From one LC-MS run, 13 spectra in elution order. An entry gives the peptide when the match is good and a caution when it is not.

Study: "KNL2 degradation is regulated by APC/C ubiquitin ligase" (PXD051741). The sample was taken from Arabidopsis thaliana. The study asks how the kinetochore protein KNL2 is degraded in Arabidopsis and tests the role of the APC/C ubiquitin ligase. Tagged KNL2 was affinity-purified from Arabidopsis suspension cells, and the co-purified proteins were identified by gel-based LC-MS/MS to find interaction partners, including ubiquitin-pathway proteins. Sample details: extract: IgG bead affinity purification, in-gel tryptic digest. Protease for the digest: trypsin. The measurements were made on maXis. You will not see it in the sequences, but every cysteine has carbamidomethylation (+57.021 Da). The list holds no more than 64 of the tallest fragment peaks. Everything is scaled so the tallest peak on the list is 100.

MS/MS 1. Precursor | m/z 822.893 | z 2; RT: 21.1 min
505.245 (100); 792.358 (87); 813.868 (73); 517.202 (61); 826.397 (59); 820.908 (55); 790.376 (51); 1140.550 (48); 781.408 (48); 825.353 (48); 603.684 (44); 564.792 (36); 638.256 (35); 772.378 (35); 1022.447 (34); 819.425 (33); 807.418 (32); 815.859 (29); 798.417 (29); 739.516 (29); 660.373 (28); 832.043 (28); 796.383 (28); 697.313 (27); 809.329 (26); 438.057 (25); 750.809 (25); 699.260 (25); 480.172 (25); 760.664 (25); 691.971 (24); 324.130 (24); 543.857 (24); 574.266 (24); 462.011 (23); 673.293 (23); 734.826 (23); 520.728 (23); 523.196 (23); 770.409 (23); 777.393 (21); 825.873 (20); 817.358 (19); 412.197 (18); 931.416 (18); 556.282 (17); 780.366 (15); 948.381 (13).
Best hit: no peptide assigned

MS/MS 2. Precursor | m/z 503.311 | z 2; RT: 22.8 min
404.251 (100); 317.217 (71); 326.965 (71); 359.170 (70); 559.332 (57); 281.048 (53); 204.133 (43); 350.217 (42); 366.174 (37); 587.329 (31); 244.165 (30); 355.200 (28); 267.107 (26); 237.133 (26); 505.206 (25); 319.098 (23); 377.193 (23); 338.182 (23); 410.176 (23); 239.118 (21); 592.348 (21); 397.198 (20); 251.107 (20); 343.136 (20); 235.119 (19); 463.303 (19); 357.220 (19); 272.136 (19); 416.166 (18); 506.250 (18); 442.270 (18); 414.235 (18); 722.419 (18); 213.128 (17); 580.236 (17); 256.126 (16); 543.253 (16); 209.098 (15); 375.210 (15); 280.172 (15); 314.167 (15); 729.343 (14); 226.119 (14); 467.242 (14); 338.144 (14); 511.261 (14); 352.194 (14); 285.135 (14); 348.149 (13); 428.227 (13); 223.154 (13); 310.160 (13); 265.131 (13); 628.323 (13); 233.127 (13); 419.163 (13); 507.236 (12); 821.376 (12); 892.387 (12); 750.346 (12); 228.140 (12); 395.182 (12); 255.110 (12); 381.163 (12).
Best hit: unidentified

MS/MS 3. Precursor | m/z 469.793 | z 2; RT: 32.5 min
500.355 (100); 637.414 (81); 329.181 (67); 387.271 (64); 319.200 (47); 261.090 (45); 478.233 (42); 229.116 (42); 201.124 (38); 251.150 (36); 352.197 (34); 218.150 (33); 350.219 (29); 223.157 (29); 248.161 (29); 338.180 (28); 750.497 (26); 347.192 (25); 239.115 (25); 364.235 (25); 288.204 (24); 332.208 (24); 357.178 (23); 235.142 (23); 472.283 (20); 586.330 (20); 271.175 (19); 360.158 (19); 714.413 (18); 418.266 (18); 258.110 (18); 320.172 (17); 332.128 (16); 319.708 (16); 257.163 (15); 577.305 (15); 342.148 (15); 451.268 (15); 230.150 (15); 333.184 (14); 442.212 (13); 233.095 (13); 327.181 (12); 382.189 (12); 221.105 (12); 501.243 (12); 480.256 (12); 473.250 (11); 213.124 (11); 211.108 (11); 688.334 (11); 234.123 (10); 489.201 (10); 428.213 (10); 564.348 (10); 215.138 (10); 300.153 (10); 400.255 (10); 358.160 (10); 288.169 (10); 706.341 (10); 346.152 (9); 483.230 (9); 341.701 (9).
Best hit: no reliable match

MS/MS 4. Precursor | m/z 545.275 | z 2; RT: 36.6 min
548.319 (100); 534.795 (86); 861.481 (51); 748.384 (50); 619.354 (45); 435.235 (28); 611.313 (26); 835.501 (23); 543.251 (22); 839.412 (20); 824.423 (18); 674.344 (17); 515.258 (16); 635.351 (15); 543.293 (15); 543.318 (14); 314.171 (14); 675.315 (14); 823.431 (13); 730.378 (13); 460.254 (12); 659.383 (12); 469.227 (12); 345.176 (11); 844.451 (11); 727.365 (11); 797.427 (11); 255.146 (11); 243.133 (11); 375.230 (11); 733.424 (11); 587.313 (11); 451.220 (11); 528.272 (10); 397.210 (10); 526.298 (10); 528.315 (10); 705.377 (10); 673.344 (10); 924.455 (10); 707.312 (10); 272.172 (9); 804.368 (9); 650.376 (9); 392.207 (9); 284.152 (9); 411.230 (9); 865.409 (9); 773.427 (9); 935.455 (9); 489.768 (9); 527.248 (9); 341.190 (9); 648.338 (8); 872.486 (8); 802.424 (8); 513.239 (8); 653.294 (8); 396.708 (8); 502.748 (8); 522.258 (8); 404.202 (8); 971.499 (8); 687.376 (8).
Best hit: unassigned

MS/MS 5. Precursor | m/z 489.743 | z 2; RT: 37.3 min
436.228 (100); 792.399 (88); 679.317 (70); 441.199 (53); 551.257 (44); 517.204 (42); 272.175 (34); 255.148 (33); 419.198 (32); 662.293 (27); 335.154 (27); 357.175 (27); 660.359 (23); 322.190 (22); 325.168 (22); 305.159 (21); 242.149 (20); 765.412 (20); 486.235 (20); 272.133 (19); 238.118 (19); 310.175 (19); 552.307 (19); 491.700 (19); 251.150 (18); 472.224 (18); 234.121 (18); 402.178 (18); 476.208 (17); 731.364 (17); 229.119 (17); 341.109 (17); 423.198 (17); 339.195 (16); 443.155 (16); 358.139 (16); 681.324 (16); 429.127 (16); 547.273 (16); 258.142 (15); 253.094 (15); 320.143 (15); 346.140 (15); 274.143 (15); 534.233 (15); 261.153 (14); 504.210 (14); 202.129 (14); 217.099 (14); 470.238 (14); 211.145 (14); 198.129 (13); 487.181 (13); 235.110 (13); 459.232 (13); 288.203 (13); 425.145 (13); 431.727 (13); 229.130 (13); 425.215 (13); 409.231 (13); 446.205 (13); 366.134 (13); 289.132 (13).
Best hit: WLQDNFR, probability 90%
Mods: none
Explained intensity: 33%
Assigned peaks:
ion	m/z
a2+	272.18
y2-NH3+	305.16
y2+	322.19
int. LQD	357.18
int. QDN	358.14
y3+	436.23
y4-NH3+	534.23
y4+	551.26
y5-NH3+	662.29
y5+	679.32
y6+	792.40

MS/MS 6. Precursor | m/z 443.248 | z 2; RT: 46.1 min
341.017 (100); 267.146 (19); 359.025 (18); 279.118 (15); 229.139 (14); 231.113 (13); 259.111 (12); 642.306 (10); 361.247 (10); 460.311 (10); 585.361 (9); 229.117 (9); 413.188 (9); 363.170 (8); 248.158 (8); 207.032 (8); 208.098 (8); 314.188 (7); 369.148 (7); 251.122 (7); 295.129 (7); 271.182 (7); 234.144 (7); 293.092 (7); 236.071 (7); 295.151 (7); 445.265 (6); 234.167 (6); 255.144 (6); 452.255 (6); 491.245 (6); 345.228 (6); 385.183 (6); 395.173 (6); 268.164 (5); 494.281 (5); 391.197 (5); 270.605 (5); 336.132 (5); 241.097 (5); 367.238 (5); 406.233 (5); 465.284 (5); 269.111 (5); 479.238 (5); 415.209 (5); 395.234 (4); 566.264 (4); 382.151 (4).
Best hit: FFMVLTK, probability 55%
Assigned peaks:
ion	m/z
y2+	248.16
a2+	267.15
y3+	361.25
y4+	460.31

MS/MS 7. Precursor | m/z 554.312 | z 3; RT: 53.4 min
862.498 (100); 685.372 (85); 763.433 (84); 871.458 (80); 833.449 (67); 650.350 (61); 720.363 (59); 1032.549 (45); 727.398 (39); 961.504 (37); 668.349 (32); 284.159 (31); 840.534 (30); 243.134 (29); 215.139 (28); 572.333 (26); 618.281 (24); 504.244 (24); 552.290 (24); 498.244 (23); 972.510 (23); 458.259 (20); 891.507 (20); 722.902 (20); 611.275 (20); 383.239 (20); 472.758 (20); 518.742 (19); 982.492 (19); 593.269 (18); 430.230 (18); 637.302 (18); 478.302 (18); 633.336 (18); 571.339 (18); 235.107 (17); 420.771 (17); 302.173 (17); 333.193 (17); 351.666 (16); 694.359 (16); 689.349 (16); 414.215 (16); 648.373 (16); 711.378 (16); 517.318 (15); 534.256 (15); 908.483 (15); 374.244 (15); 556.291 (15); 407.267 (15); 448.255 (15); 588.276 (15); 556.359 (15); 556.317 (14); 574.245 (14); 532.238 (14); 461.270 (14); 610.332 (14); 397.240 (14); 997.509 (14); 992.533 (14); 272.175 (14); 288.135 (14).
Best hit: TLISTLAQLSSYHVK, probability 95%
Mods: none
Explained intensity: 17%
Assigned peaks:
ion	m/z
b2+	215.14
y3+	383.24
b4-H2O+	397.24
y5+	633.34
y6+	720.36
y7+	833.45
y8+	961.50
y9+	1032.55

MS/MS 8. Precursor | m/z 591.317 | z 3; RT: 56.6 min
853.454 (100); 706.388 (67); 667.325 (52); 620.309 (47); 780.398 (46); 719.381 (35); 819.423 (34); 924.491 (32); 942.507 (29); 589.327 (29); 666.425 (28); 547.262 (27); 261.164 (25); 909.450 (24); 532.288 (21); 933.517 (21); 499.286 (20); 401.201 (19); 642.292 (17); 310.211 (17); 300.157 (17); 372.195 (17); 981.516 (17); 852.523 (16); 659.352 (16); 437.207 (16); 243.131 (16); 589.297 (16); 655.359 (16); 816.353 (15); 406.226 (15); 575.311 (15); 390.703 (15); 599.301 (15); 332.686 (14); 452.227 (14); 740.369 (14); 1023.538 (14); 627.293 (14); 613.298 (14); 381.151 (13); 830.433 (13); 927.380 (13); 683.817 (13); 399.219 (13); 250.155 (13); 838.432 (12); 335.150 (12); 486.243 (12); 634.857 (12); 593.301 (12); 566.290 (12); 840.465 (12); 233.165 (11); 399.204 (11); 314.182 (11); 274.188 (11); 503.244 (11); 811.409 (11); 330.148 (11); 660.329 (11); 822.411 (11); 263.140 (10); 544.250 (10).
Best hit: unidentified

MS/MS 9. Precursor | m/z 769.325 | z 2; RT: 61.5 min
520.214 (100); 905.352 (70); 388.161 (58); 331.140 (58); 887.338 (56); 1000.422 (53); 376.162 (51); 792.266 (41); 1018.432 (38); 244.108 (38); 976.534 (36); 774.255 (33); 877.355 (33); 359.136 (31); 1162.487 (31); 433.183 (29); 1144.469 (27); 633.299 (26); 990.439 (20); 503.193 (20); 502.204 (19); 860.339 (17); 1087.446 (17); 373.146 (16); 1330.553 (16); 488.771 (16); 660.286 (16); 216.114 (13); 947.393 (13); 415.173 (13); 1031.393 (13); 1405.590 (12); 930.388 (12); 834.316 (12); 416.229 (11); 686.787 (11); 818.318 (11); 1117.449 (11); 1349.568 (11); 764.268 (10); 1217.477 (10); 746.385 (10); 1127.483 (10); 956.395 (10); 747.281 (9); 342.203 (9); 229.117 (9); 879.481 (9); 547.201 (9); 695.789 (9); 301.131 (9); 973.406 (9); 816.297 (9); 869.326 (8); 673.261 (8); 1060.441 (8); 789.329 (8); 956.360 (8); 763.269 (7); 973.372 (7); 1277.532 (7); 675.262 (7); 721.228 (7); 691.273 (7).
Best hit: not identified

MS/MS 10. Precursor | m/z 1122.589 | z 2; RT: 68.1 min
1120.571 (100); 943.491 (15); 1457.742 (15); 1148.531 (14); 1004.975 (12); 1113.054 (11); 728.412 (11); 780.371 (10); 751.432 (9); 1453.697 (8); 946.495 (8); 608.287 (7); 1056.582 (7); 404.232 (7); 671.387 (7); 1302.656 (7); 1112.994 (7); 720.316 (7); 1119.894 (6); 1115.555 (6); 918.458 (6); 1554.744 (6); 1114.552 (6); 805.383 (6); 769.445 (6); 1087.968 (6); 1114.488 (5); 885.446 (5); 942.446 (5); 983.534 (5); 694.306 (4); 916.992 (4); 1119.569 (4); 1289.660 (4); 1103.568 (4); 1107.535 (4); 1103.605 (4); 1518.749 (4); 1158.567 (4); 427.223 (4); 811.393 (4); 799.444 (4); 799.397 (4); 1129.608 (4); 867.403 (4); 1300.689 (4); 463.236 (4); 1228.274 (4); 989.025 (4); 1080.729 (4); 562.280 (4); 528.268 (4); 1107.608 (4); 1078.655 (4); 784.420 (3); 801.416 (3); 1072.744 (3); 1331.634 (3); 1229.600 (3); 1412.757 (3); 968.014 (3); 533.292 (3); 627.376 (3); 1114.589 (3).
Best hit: unassigned

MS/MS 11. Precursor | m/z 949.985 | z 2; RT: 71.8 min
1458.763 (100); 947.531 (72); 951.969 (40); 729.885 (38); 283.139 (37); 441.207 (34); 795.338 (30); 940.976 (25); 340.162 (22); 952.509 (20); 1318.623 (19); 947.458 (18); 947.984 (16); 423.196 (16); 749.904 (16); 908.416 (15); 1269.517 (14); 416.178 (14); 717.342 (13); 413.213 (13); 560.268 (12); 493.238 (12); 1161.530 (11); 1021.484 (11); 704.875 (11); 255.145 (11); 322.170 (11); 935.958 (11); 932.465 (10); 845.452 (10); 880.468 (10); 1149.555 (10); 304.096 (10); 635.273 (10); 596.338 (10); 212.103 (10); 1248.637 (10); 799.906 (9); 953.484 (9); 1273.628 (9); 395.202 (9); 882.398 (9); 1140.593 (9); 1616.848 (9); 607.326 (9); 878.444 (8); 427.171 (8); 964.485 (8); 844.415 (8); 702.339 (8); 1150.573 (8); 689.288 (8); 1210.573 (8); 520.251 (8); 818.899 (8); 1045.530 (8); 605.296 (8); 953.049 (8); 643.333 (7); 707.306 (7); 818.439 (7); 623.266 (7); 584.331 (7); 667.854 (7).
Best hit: not identified

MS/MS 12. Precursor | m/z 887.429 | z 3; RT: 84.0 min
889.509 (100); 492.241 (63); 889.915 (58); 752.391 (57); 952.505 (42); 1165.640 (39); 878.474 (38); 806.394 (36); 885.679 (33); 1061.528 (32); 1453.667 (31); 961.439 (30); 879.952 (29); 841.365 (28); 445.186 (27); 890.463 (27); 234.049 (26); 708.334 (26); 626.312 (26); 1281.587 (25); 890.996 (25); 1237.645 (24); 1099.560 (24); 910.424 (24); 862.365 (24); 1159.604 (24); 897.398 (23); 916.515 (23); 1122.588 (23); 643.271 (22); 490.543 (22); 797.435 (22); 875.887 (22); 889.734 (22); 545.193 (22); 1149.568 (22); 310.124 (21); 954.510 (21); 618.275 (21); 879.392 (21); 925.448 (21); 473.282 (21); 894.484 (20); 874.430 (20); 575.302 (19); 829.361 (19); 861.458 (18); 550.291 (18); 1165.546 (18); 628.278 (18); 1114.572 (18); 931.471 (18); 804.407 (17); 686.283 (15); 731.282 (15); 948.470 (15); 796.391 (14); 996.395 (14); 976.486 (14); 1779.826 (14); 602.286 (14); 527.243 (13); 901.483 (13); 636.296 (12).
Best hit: unidentified

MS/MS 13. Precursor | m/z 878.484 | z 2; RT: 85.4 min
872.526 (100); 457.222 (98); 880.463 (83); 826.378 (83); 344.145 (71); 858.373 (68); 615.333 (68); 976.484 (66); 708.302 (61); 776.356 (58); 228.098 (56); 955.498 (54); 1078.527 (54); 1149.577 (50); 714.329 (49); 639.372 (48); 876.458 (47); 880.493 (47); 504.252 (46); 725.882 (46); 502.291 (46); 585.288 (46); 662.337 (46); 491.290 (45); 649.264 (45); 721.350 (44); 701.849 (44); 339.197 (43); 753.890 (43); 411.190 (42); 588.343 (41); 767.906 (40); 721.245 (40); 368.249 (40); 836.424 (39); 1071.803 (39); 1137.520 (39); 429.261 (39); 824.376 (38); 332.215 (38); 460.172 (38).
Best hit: unidentified